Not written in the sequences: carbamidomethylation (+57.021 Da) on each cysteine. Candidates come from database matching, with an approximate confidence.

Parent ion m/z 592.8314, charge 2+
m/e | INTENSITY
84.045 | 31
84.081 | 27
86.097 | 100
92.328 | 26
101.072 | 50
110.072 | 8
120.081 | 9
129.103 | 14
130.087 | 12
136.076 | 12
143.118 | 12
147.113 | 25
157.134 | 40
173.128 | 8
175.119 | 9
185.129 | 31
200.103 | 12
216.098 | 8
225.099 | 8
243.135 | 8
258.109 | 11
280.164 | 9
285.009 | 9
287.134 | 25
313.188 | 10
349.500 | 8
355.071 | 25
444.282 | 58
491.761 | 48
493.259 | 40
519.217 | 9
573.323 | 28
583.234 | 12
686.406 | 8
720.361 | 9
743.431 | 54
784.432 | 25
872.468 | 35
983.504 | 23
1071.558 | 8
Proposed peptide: LAQEGLEPTVK 99%
Modified residues: none | Calculated monoisotopic mass: 1183.6449 Da | Share of listed intensity explained: 70% | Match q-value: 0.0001 | Protein's organism: Mus musculus | Observed mass: 1183.648 Da | Order taken from the database: P8-V10
Peak identities: 84.045 [imm. E-H2O], 84.081 [imm. K-NH3], 86.097 [imm. L/I], 101.072 [imm. Q], 129.103 [y1-H2O], 130.087 [y1-NH3], 147.113 [y1], 157.134 [a2], 185.129 [b2], 200.103 [AQ internal], 243.135 [LE internal], 258.109 [QE internal], 313.188 [b3], 444.282 [y4], 491.761 [y9-H2O++], 573.323 [y5], 686.406 [y6], 743.431 [y7], 872.468 [y8], 983.504 [y9-NH3], 1071.558 [y10]

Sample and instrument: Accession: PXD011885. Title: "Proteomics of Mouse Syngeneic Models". Taxonomy: Mus musculus. Ten commonly used mouse syngeneic tumor models were characterised by proteomics, alongside genomics and transcriptomics, to compare them with human tumors for immuno-oncology model selection. Cells grown in vitro and tumors grown in immunocompetent strain-matched mice were split into membrane-enriched and soluble fractions. These runs are membrane fractions, one per model. The sample: strain: 4T1; tumor type: breast cancer; extract: membrane-enriched fraction. Proteolysis: trypsin. Note that the data were acquired on Q Exactive with HCD fragmentation.